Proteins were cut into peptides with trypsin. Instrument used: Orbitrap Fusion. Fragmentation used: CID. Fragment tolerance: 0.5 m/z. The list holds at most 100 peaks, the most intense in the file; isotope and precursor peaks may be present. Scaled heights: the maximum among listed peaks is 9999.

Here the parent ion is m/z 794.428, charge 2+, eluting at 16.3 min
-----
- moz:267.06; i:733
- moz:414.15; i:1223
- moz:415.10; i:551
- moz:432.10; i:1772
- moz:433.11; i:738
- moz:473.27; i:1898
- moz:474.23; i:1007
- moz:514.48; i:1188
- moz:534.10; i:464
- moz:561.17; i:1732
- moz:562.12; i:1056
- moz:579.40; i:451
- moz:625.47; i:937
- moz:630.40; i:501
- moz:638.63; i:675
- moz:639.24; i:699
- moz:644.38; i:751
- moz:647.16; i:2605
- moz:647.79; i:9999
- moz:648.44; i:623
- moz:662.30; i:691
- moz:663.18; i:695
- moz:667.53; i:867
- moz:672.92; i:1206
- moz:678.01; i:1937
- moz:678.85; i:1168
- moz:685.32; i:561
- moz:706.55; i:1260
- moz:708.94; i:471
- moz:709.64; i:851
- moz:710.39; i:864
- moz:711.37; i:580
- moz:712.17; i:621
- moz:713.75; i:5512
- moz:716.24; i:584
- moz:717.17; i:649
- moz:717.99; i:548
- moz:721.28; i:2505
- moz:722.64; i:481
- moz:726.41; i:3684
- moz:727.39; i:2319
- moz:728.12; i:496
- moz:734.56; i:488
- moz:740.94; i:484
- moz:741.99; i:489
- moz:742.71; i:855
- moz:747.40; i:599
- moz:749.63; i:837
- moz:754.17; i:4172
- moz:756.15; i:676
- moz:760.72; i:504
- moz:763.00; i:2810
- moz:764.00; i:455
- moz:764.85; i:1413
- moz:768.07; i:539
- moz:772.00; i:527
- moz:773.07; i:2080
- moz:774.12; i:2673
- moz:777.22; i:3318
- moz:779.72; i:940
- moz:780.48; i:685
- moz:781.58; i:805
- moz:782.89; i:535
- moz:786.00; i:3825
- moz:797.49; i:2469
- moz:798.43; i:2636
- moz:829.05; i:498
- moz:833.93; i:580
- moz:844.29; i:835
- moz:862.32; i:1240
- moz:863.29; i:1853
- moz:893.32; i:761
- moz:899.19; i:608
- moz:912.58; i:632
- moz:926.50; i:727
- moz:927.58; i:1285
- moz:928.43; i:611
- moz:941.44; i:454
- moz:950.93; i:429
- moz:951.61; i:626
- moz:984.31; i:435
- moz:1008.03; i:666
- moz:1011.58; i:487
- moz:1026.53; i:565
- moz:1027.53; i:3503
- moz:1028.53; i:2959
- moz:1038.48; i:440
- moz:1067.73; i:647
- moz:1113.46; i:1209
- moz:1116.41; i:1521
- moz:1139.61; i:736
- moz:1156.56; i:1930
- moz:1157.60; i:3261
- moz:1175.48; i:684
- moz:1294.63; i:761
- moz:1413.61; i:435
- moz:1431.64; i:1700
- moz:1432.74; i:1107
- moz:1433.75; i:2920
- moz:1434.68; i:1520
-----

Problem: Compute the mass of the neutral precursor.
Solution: Evaluating 2 × (m/z − 1.00728) gives 1586.841 Da.

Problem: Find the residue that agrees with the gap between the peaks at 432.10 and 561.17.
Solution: A residue mass of 129.04, that of glutamate (E), matches the observed gap of 129.07.

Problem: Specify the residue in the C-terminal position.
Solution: K, that is, lysine.

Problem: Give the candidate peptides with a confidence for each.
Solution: FFHETEAPRPK[TMT6plex] [high, 99%]

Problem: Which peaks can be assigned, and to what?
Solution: y9^2 = 647.79, y4 = 726.41, y7 = 1027.53, y10^2 = 721.28, y5 = 797.49, y8 = 1156.56, y2 = 473.27, b3 = 432.10, b4 = 561.17, b7 = 862.32, b3-H2O = 414.15, y7^2 = 514.48, b7-H2O = 844.29, y8-NH3 = 1139.61, a2 = 267.06, y6 = 926.50, b5 = 662.30, b8-H2O = 941.44

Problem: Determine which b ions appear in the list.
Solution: b3, b4, b5 and b7.

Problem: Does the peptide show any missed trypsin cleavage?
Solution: None present.